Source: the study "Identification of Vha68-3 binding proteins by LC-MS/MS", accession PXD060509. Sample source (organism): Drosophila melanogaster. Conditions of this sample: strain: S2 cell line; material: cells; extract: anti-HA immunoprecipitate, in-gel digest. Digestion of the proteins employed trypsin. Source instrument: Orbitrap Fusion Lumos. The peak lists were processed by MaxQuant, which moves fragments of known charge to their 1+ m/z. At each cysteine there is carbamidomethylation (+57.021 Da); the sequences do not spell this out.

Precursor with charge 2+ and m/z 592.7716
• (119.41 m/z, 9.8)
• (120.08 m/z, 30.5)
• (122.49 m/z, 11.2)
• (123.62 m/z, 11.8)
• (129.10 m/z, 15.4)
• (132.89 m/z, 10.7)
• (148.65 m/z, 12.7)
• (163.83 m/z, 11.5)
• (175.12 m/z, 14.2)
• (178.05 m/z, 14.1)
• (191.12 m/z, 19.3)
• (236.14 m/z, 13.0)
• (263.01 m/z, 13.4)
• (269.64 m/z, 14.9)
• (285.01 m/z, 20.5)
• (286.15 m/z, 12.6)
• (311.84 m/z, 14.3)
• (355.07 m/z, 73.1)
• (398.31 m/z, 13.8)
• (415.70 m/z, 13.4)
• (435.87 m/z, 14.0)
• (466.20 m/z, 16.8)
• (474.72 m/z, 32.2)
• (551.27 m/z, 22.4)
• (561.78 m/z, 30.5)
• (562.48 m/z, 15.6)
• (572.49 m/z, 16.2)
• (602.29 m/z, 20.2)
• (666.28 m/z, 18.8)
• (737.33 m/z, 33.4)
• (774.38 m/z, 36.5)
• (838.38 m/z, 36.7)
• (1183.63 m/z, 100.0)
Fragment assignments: [(175.12, "y1"), (551.27, "y4"), (737.33, "y6"), (838.38, "y7"), (602.29, "y5-CH4SO"), (774.38, "y7-CH4SO"), (474.72, "y8-H2O++"), (191.12, "a2"), (120.08, "imm(F)")]
Top hit: FAQTADTM(+15.99)QR
Estimated confidence: 99%
Modified residues: oxidation on M8 | Molecular formula: C48H77N15O18S | Theoretical neutral mass: 1183.5292 Da | Intensity explained: 33% | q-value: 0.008 | Measured neutral mass: 1183.529 Da